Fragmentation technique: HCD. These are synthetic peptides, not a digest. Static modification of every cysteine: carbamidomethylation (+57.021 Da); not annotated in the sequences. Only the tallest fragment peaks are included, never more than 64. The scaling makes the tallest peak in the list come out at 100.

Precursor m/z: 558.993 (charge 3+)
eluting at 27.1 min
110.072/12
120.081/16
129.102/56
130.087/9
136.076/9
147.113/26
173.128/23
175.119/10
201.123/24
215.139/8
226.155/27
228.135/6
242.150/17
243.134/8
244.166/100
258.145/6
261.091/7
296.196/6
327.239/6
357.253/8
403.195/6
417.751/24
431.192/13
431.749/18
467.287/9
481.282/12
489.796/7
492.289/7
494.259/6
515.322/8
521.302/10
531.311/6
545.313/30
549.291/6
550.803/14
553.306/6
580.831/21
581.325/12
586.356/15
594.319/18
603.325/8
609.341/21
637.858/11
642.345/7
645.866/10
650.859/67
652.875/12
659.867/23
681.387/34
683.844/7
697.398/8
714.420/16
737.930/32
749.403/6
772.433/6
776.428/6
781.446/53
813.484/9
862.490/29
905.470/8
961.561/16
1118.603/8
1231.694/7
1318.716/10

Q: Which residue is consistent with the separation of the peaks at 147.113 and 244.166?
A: The interval measures 97.053 and matches proline (P), residue mass 97.053.

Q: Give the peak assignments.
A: [(147.113, "y1"), (244.166, "y2"), (357.253, "y3"), (515.322, "y5"), (586.356, "y6"), (714.420, "y7"), (813.484, "y8"), (652.875, "y12^2+"), (681.387, "y13^2+"), (737.930, "y14^2+"), (492.289, "y14^3+"), (781.446, "y15^2+"), (521.302, "y15^3+"), (201.123, "b2"), (862.490, "b8"), (431.749, "b8^2+"), (961.561, "b9"), (481.282, "b9^2+"), (545.313, "b10^2+"), (580.831, "b11^2+"), (609.341, "b12^2+"), (1318.716, "b13"), (659.867, "b13^2+"), (129.102, "y1-18"), (130.087, "y1-17"), (226.155, "y2-18"), (772.433, "y15-18^2+"), (296.196, "b3-18"), (650.859, "b13-18^2+"), (173.128, "a2"), (215.139, "int TL"), (228.135, "int VQ"), (258.145, "int SLG"), (110.072, "immonium H")]

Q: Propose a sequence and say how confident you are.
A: LSLGPRTHVQAGTLPK
Est. probability: 99%